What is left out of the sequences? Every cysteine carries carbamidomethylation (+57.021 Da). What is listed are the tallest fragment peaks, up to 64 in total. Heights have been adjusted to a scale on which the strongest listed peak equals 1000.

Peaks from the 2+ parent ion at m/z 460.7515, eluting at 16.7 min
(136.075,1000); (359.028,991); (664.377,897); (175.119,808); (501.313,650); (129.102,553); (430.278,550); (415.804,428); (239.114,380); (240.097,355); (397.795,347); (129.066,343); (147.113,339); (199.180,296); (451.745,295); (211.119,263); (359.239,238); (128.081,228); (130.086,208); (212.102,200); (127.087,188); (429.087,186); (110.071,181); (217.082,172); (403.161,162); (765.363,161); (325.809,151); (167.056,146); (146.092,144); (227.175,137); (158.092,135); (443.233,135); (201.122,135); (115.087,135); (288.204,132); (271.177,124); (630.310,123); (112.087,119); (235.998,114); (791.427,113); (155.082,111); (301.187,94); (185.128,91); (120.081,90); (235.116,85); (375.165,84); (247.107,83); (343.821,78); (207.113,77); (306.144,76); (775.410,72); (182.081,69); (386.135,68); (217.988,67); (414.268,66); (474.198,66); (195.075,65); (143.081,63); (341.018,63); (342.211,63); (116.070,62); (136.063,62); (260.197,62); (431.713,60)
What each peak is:
  112.09 imm R-NH3
  115.09 internal-AA-CO
  136.08 imm Y
  143.08 internal-AA
  158.09 y1-NH3
  175.12 y1
  185.13 internal-AL
  239.11 b2-H2O
  240.10 b2-NH3
  271.18 y2-NH3
  288.20 y2
  306.14 internal-YAA
  342.21 y3-NH3
  359.24 y3
  403.16 b3-NH3
  430.28 y4
  451.75 precursor-H2O++
  474.20 b4-NH3
  501.31 y5
  664.38 y6
  775.41 y7-NH3
Putative IDs:
- QQYAAALR 0.99
Modifications: none
Formula: C40H65N13O12
Monoisotopic mass: 919.4876 Da
Explained intensity: 46%
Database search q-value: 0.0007
Neutral mass: 919.488 Da
Order taken from the database: none

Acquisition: The enzyme used for digestion was trypsin. Instrument: Q Exactive, HCD.